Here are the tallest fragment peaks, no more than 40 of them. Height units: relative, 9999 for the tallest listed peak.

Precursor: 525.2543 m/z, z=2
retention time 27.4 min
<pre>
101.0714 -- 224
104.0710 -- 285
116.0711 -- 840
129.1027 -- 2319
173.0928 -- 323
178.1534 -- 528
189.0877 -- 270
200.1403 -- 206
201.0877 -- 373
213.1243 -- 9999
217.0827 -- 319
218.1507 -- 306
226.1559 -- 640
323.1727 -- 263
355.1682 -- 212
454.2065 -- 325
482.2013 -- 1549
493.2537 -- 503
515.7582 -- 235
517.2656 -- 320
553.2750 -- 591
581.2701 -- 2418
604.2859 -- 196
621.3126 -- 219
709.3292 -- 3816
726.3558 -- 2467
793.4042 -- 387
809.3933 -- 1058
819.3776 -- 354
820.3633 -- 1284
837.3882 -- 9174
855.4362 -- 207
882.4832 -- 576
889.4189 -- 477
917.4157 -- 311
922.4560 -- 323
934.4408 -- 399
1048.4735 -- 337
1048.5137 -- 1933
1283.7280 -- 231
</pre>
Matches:
  SEQHVQQPP, 99%
Monoisotopic mass: 1048.4938 Da
Precursor error: +0.3 ppm
Intensity explained: 72%
Protein: Aryl hydrocarbon receptor nuclear translocator (ARNT, P27540)
Order taken from the database: S1-E2, Q3-H4
Peak annotations:
<pre>
101.0714 -- 224 Q immonium
104.0710 -- 285 ?
116.0711 -- 840 y1
129.1027 -- 2319 ?
173.0928 -- 323 ?
178.1534 -- 528 ?
189.0877 -- 270 a2
200.1403 -- 206 ?
201.0877 -- 373 ?
213.1243 -- 9999 y2
217.0827 -- 319 b2
218.1507 -- 306 ?
226.1559 -- 640 ?
323.1727 -- 263 y3-H2O
355.1682 -- 212 b6++
454.2065 -- 325 a4
482.2013 -- 1549 b4
493.2537 -- 503 int QHVQ
515.7582 -- 235 ?
517.2656 -- 320 ?
553.2750 -- 591 a5
581.2701 -- 2418 b5
604.2859 -- 196 ?
621.3126 -- 219 ?
709.3292 -- 3816 b6
726.3558 -- 2467 ?
793.4042 -- 387 ?
809.3933 -- 1058 a7
819.3776 -- 354 b7-H2O
820.3633 -- 1284 b7-NH3
837.3882 -- 9174 b7
855.4362 -- 207 ?
882.4832 -- 576 ?
889.4189 -- 477 ?
917.4157 -- 311 b8-NH3
922.4560 -- 323 ?
934.4408 -- 399 b8
1048.4735 -- 337 ?
1048.5137 -- 1933 ?
1283.7280 -- 231 ?
</pre>

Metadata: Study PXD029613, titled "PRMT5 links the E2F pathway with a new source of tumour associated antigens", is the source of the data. Material from Homo sapiens was analysed. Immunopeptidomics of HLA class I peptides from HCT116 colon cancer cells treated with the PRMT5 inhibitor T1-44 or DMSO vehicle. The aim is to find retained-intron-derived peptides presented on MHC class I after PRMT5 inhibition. Recorded for this sample: strain: HCT116; material: colon cancer cells. No protease was used to prepare these peptides. Instrument: Orbitrap Fusion Lumos.